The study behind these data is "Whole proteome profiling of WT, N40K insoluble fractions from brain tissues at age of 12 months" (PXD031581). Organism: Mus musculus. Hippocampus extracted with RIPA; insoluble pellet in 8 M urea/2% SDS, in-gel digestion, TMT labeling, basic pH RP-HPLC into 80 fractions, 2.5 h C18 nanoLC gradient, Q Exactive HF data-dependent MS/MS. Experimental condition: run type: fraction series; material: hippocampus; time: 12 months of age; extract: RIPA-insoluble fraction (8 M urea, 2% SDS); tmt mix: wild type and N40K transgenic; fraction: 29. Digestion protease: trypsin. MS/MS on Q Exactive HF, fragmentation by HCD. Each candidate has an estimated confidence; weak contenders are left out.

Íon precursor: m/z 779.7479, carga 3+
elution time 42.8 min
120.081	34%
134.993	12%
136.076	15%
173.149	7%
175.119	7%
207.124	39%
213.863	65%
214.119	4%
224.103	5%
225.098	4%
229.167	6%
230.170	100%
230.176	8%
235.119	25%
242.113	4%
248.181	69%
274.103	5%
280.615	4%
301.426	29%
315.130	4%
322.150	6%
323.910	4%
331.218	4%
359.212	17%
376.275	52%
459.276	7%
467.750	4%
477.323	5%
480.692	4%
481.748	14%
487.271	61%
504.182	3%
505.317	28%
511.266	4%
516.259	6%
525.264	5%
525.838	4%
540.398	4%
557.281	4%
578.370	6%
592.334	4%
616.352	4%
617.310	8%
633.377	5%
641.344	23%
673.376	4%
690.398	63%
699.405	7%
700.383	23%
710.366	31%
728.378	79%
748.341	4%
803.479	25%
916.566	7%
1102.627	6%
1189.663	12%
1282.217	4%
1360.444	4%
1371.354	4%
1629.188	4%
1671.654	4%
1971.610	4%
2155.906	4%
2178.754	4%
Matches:
* (+229.16)-EQPGSPHSVSGEILGQEK(+229.16) | fairly high, 90%
PTMs: a TMT 6/10/11-plex tag on the N-terminus and a TMT 6/10/11-plex tag on K18; Molecular formula: C95[13C]8H167N25[15N]2O34; Calculated monoisotopic mass: 2336.2378 Da; Precursor mass error: -6.8 ppm; Cleavages seen: 14 of 17; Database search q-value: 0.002; From protein: Protein piccolo (Pclo, Q9QYX7); Protein positions: 2284-2301; Neutral mass: 2336.222 Da
Peak annotations:
120.081	34% <?>
134.993	12% <?>
136.076	15% <?>
173.149	7% <?>
175.119	7% <?>
207.124	39% <internal PH-28>
213.863	65% <?>
214.119	4% <?>
224.103	5% <internal PGS-18>
225.098	4% <internal HS>
229.167	6% <?>
230.170	100% <cleaved tag>
230.176	8% <?>
235.119	25% <internal PH>
242.113	4% <internal PGS>
248.181	69% <?>
274.103	5% <internal SGE>
280.615	4% <?>
301.426	29% <?>
315.130	4% <internal GQE>
322.150	6% <internal SPH>
323.910	4% <?>
331.218	4% <a1>
359.212	17% <b1>
376.275	52% <y1>
459.276	7% <a2>
467.750	4% <?>
477.323	5% <?>
480.692	4% <?>
481.748	14% <b7(2+)>
487.271	61% <b2>
504.182	3% <?>
505.317	28% <y2>
511.266	4% <?>
516.259	6% <b8-18(2+)>
525.264	5% <b8(2+)>
525.838	4% <?>
540.398	4% <?>
557.281	4% <?>
578.370	6% <?>
592.334	4% <?>
616.352	4% <y3-17>
617.310	8% <?>
633.377	5% <y3>
641.344	23% <b4>
673.376	4% <y4-17>
690.398	63% <y4>
699.405	7% <?>
700.383	23% <a5>
710.366	31% <b5-18>
728.378	79% <b5>
748.341	4% <?>
803.479	25% <y5>
916.566	7% <y6>
1102.627	6% <y8>
1189.663	12% <y9>
1282.217	4% <?>
1360.444	4% <?>
1371.354	4% <?>
1629.188	4% <?>
1671.654	4% <?>
1971.610	4% <?>
2155.906	4% <?>
2178.754	4% <?>